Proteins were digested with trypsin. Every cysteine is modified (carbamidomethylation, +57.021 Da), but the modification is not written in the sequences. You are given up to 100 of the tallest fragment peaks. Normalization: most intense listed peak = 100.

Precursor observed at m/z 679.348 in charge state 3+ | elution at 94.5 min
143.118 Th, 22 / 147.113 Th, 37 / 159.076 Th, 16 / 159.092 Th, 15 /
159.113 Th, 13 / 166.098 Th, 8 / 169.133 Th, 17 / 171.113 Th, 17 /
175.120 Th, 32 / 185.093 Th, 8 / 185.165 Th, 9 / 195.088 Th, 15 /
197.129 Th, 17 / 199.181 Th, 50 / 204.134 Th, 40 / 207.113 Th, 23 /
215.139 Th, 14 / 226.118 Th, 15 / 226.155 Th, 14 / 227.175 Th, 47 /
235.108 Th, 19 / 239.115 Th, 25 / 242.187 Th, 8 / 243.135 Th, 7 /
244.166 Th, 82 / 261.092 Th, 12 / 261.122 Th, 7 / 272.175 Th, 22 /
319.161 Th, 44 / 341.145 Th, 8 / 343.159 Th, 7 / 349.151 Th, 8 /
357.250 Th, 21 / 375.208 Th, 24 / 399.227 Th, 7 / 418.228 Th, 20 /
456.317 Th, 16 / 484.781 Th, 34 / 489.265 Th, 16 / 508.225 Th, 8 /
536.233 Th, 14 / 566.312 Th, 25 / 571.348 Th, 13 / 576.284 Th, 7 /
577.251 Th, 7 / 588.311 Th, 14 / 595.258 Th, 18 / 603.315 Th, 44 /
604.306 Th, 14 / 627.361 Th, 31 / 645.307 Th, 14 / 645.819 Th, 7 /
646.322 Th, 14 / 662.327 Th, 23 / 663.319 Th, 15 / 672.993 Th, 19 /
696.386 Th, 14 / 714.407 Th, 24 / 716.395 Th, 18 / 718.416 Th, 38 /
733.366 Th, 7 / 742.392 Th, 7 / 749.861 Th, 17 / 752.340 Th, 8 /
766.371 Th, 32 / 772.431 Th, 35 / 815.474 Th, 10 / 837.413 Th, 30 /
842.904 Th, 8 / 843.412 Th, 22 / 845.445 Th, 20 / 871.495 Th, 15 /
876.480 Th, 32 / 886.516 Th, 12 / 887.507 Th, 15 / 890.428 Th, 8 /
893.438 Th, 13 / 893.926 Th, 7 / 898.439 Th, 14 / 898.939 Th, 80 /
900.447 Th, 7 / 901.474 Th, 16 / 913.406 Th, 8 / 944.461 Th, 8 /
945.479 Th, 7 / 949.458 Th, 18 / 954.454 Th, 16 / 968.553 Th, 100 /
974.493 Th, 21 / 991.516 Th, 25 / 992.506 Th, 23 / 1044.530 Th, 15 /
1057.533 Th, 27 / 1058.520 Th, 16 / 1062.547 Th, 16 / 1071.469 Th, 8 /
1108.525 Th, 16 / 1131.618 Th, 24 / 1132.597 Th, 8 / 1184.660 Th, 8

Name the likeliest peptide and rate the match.
LKEIETMEADGTFDVLPK
Reliability: 0.99

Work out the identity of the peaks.
y2	244.166
y6	718.416
y1	147.113
y8	876.480
y9	991.516
b6	714.407
b8	974.493
y3	357.250
b7	845.445
y4	456.317
y10	1062.547
y10-H2O	1044.530
y2-H2O	226.155
b6-H2O	696.386
y5	571.348
b2	242.187
b17++	945.479

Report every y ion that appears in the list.
y1, y2, y3, y4, y5, y6, y8, y9 and y10.

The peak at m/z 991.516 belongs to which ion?
Ion: y9. m/z: 991.516. Corresponds to the last 9 residues (DGTFDVLPK), charge 1+.

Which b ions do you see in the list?
b2, b6, b7, b8 and b17.